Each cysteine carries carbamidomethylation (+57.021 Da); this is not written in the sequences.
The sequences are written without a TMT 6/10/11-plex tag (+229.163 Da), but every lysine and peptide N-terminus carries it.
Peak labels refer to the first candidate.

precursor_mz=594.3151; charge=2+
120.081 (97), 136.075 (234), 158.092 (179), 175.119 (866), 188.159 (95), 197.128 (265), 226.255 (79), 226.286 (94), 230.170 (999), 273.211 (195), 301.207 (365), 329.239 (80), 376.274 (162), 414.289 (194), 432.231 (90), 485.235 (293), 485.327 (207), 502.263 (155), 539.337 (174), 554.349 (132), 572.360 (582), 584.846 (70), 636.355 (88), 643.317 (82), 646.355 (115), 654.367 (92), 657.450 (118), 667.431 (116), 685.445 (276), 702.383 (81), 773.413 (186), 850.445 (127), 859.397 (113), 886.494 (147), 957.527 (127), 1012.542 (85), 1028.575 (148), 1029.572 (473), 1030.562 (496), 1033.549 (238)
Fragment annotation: y1 175.119; y5 643.317; y7 859.397; b1 329.239; b4 646.355; b6 850.445; y1-NH3 158.092; F immonium 120.081; Y immonium 136.075; tag ion 230.170
Best hit: VSETFGYR
ID confidence: high
Lower-ranked matches: none close
PTMs: only the fixed ones; Chemical formula: C51[13C]4H83N12[15N]O16; Bonds covered: 5 of 7; Protein match: Serine-protein kinase ATM (ATM, Q13315); Residues whose order the peaks leave open: S2-E3, F5-G6

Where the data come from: The sample under study is from Homo sapiens. Sample conditions: strain: SaOS-2; material: osteosarcoma cells; tmt mix: MST4 overexpression and empty vector control, three replicates each. The protease used was trypsin. Instrument: Orbitrap Fusion (fragmentation by HCD).